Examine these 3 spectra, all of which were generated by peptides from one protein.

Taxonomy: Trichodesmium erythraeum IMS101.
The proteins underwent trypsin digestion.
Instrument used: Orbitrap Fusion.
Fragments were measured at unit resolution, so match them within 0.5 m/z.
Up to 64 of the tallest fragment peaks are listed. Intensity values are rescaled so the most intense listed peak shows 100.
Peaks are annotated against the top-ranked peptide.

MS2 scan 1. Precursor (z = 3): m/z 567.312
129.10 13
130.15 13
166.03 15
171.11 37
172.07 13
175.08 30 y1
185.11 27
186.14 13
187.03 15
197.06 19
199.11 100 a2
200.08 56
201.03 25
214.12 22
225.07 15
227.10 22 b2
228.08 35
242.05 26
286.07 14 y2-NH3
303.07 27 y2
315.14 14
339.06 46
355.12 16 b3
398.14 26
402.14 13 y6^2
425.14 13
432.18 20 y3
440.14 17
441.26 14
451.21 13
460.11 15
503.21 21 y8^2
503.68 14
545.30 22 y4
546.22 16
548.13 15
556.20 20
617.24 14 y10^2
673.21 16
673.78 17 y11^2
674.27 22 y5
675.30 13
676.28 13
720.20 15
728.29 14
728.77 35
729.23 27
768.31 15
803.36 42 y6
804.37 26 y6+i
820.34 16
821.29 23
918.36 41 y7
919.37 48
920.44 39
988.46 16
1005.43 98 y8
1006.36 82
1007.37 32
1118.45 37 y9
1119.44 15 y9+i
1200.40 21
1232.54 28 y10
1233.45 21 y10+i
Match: LLQLNISDEELEKR
ID confidence: firm, 99%
Not ruled out: none

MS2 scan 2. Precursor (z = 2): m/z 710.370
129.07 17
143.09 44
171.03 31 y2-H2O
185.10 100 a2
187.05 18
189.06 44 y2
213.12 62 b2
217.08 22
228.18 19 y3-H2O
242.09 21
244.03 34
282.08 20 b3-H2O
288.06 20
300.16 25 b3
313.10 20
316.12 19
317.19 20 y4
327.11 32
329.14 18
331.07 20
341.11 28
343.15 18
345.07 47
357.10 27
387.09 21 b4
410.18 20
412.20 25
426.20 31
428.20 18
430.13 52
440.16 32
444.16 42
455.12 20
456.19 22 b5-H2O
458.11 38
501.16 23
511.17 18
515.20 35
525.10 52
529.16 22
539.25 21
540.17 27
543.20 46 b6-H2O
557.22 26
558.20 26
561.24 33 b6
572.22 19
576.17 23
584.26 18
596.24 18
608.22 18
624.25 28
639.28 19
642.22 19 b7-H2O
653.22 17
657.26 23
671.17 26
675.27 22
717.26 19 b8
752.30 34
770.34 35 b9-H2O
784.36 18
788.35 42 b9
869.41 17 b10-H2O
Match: LVSSSSVGAVTDAGLG
ID confidence: firm, 99%
Not ruled out: none

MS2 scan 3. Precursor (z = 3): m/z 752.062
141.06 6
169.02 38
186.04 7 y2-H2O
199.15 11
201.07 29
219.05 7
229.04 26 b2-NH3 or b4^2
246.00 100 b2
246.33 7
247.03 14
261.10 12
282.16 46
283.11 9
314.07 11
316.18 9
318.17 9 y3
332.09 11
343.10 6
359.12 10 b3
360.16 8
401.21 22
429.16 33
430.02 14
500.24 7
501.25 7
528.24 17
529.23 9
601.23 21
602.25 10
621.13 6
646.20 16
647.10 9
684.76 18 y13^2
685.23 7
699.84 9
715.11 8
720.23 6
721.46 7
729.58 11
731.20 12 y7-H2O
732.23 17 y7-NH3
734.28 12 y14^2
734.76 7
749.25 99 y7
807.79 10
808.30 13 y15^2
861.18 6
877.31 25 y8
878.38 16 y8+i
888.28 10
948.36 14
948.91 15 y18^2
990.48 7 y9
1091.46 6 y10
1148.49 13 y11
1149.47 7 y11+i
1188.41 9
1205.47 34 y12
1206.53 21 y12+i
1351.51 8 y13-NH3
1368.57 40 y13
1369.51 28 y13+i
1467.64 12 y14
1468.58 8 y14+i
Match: MNIPAIFVYGGTIKPGNYNGK
ID confidence: firm, 98%
Not ruled out: none

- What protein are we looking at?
  Dihydroxy-acid dehydratase (ilvD, Q11AD1).

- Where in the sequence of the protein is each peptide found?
  MNIPAIFVYGGTIKPGNYNGK (137-157), LLQLNISDEELEKR (511-524), LVSSSSVGAVTDAGLG (546-561).

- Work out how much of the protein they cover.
  In residues: 51 of 561, or 9%.